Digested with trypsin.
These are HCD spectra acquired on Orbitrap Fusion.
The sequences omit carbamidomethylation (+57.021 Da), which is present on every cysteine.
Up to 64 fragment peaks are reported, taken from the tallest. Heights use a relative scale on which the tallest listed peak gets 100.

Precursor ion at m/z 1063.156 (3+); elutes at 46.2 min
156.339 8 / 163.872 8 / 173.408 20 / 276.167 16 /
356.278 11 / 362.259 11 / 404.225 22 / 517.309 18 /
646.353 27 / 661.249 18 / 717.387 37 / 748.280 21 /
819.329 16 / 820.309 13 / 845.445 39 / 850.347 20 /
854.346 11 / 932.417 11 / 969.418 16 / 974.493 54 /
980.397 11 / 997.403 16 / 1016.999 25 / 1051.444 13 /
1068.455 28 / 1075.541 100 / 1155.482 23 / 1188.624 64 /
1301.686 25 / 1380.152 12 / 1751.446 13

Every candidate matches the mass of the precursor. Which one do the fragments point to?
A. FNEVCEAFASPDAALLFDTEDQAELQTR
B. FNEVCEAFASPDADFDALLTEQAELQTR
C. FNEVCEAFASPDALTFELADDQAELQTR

Pick B, FNEVCEAFASPDADFDALLTEQAELQTR. Matched b and y fragment ions: 11 for A, 15 for B and 11 for C.

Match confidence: 99%
Interpreted peaks:
ion	m/z
y(2)+	276.167
y(3)+	404.225
y(4)+	517.309
y(5)+	646.353
internal PDADFD	661.249
y(6)+	717.387
y(7)+	845.445
b(7)+	850.347
a(8)+	969.418
y(8)+	974.493
b(8)-NH3+	980.397
b(8)+	997.403
y(18)++	1016.999
b(9)+	1068.455
y(9)+	1075.541
b(10)+	1155.482
y(10)+	1188.624
y(11)+	1301.686